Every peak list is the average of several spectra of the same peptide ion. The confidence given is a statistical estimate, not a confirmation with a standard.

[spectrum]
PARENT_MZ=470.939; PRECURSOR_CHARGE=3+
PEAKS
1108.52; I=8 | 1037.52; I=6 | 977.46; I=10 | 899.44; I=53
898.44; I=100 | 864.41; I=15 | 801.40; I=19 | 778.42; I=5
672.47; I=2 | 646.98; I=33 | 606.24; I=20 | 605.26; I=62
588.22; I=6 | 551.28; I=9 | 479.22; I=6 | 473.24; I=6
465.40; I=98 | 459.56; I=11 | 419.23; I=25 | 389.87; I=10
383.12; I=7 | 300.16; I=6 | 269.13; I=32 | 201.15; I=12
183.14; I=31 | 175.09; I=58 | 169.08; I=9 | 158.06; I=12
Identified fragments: 158.06 = y1-NH3 | 175.09 = y1 | 419.23 = y3 | 588.22 = y4-NH3 | 605.26 = y4 | 606.24 = y4 iso1 | 778.42 = a7 | 801.40 = y6 | 898.44 = y7 | 899.44 = y7 iso1 | 1037.52 = y8-NH3
Possible peptides:
1. KVERPPVWLMR | 0.99
Explained intensity: 55%

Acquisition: Species sampled: Zea mays. Fragmentation was carried out by HCD. Low-resolution MS/MS; allow 0.5 m/z on fragment masses.